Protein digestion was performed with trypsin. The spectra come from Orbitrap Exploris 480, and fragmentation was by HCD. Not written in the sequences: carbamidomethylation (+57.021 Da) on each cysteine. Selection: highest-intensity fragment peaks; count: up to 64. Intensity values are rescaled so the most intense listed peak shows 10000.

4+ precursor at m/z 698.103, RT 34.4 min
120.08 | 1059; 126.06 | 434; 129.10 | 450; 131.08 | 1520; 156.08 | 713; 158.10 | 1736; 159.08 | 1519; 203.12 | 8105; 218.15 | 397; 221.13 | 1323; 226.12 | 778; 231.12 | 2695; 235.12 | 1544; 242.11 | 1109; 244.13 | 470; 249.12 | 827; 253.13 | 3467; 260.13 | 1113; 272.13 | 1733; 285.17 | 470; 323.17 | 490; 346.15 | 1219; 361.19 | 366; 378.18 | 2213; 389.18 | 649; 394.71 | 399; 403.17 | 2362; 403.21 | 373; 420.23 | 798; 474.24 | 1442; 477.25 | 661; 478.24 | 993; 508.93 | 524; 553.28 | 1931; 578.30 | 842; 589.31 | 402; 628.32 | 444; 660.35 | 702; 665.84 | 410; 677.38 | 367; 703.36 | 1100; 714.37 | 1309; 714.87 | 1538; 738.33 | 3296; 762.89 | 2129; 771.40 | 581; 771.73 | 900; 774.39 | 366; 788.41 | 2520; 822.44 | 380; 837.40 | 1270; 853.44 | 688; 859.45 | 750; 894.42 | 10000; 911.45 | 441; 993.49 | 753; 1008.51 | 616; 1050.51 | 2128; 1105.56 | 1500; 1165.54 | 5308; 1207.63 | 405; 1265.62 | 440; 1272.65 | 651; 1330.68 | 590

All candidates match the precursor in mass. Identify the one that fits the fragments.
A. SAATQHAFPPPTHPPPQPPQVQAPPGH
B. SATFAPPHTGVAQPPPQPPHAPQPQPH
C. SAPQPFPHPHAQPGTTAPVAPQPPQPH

Chosen: B (SATFAPPHTGVAQPPPQPPHAPQPQPH). Matched ions (b and y): 9 for A, 17 for B and 6 for C.

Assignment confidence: confident
What each peak is: 156.08 = y1+ +H, 253.13 = y2+ +P, 478.24 = y4+ +PQ, 703.36 = y6+ +PQ, 774.39 = y7+ +A, 911.45 = y8+ +H, 1008.51 = y9+ +P, 1105.56 = y10+ +P, 553.28 = y10++, 1330.68 = y12+ +PQ, 665.84 = y12++, 714.37 = y13++ +P, 762.89 = y14++ +P, 508.93 = y14+++, 159.08 = b2+ +SA, 260.13 = b3+ +T, 771.40 = b23+++, 235.12 = y2-H2O+, 894.42 = y8-NH3+, 242.11 = b3-H2O+, 389.18 = b4-H2O+, 131.08 = a2+, 221.13 = internal TF-CO, 226.12 = internal QP, 249.12 = internal TF, 323.17 = internal QPP, 403.21 = internal APPH, 420.23 = internal QPPP, 589.31 = internal PPHTGV, 628.32 = internal PQPPHA, 120.08 = imm(F), 714.87 = y13++ iso1, 771.73 = b23+++ iso1